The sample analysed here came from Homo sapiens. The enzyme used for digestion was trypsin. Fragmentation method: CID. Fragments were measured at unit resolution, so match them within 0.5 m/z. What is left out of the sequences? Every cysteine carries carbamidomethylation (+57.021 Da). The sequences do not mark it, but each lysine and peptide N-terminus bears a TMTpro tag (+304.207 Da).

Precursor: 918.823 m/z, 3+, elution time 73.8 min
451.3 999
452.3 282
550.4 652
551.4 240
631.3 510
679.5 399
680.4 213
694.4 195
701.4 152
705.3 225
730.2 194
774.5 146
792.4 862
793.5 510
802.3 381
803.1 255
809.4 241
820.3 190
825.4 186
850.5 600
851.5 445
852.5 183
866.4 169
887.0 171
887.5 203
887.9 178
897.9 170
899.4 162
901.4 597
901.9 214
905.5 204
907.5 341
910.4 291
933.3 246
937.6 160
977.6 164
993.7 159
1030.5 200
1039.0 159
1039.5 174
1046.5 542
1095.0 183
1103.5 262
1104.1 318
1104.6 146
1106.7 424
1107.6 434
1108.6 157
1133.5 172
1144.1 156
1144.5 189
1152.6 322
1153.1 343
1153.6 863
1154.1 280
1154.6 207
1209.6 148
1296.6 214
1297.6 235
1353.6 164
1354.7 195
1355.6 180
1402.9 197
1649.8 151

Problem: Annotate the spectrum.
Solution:
* 451.3 = y1
* 452.3 = y1 isotope
* 550.4 = y2
* 551.4 = y2 isotope
* 679.5 = y3
* 680.4 = y3 isotope
* 694.4 = b4
* 701.4 = y10^2+
* 730.2 = y11^2+
* 774.5 = y4-18
* 792.4 = y4
* 793.5 = y4 isotope
* 802.3 = y13^2+
* 850.5 = b6
* 866.4 = y15^2+
* 937.6 = b7
* 993.7 = y18-18^2+
* 1106.7 = y7
* 1153.1 = b22^2+
* 1209.6 = b11
* 1296.6 = b12
* 1353.6 = b13

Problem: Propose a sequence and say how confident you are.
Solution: CASAGVSSGAGSGPVVNAELEVK
Reliability: confident, 99%
Not ruled out: none close

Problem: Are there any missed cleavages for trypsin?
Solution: No missed sites.

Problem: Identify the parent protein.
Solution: SLAIN motif-containing protein 1 (SLAIN1, Q8ND83), residues 8 to 30.